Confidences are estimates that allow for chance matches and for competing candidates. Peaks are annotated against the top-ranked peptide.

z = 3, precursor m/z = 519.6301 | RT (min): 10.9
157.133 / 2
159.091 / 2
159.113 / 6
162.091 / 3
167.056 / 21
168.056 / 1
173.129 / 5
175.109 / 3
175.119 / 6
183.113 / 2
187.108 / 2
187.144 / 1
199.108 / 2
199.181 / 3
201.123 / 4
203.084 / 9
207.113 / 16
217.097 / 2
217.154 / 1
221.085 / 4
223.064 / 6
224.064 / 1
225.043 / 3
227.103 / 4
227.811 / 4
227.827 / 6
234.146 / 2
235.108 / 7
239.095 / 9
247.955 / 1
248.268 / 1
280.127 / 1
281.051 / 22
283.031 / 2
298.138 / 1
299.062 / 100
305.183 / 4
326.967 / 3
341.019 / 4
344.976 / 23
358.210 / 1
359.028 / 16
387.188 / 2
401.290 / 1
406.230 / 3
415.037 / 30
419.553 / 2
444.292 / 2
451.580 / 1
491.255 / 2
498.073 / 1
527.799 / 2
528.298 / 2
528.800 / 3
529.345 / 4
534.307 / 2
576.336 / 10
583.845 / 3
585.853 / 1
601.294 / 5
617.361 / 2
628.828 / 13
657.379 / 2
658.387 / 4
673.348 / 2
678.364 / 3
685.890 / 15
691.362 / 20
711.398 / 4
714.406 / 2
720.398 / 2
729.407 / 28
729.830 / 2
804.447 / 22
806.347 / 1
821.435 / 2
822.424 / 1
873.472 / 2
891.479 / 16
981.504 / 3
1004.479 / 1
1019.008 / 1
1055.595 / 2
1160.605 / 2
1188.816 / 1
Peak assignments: 175.119: y1; 401.290: y3; 529.345: y5; 658.387: y6; 685.890: y12^2+; 729.407: y13^2+; 187.108: b2; 720.398: y13-H2O^2+; 159.113: a2
Best candidate: VSSNIRELEGALIR
Confidence: fairly high, 90%
PTMs: none; Error: +0.2 ppm; Cleavages seen: 6 of 13; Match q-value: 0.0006

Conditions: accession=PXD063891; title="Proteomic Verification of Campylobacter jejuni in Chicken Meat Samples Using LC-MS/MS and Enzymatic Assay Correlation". Bacterial colonies isolated from retail chicken meat, screened with a chromogenic hippuricase assay for Campylobacter jejuni, were analysed by shotgun proteomics to verify species identity. Isolates with both positive and negative enzymatic results were included. Sample details: material: bacterial colonies isolated from retail chicken meat; medium: selective agar, microaerobic, 37 °C; extract: whole-cell lysate, in-gel trypsin digest. Protease for the digest: trypsin. Tandem mass spectra were obtained on Orbitrap Exploris 240.